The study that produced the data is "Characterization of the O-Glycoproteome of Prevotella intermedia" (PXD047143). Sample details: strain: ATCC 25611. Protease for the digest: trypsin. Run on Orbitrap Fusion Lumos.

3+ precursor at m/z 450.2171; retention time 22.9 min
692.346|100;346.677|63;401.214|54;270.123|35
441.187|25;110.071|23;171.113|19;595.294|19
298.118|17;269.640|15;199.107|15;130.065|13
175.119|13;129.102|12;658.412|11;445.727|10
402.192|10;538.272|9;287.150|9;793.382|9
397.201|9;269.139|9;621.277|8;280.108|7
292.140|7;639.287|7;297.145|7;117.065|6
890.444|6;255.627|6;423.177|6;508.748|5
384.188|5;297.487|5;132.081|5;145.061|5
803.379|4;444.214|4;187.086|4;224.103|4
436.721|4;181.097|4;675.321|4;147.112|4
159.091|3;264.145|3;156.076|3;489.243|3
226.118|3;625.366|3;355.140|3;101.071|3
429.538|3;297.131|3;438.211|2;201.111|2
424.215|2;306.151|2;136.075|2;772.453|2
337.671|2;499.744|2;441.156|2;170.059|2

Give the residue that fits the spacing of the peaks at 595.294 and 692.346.
A residue mass of 97.053, that of proline (P), matches the observed gap of 97.052.

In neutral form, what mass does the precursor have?
Taking the proton mass 1.00728 off the m/z and then multiplying by 3 gives 1347.629 Da.

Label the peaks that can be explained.
175.119 = y1 +R; 401.214 = y3 +PE; 201.111 = y3^2; 538.272 = y4 +H; 269.640 = y4^2; 595.294 = y5 +G; 692.346 = y6 +P; 346.677 = y6^2; 397.201 = y7^2 +T; 890.444 = y8 +P; 445.727 = y8^2; 489.243 = y9^2 +S; 384.188 = y3-17; 675.321 = y6-17; 337.671 = y6-18^2; 436.721 = y8-18^2; 508.748 = y10-18^2; 297.131 = b2-18; 298.118 = b2-17; 355.140 = b3-17; 441.187 = b4-18; 639.287 = b6-18; 101.071 = a1; 287.150 = a2; 444.214 = precursor-18^3; 117.065 = internal-GS-28; 145.061 = internal-GS; 171.113 = internal-PT-28; 181.097 = internal-PT-18; 199.107 = internal-PT; 292.140 = internal-PGH; 110.071 = immonium H; 159.091 = immonium W

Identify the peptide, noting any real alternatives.
QWGSPTPGHPER - 99%

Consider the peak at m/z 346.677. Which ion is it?
mz=346.677; ion=y6^2; description=the last 6 residues (PGHPER), charge 2+

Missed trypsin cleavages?
No missed sites.